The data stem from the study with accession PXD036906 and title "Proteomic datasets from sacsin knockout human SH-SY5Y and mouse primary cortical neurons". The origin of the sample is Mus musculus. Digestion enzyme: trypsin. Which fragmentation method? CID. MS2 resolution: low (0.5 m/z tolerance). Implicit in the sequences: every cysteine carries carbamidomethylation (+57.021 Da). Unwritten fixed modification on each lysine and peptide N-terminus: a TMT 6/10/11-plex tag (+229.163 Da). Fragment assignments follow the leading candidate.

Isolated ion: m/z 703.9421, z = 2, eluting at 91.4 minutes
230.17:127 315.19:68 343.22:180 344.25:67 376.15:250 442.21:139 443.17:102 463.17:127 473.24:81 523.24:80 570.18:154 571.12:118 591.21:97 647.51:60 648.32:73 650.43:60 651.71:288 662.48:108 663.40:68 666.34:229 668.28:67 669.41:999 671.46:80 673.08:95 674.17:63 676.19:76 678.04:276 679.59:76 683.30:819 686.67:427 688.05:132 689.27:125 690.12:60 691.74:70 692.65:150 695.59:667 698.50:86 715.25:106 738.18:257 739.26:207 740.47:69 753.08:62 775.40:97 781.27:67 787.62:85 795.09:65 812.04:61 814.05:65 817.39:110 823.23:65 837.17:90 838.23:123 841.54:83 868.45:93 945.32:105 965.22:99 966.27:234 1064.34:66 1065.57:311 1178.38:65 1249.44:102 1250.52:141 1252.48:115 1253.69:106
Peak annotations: 669.41 [b4]; 738.18 [y4]; 376.15 [y1]; 343.22 [b1]; 570.18 [b3]; 442.21 [b2]; 463.17 [y2]; 965.22 [y6]; 591.21 [y3]; 837.17 [y5]; 315.19 [a1]; 1064.34 [y7]
Leading candidate: LVQVFQSK
Conf.: confident
Other contenders: -
Modifications: only the fixed ones; Calculated monoisotopic mass: 1405.8699 Da; Precursor mass error: -0.2 ppm; Intensity explained: 26%; Bonds covered: 7 of 7; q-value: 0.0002; Source protein: Adenylate cyclase type 6 (Adcy6, Q01341); Protein positions: 120-127; Stretches of unproven order: none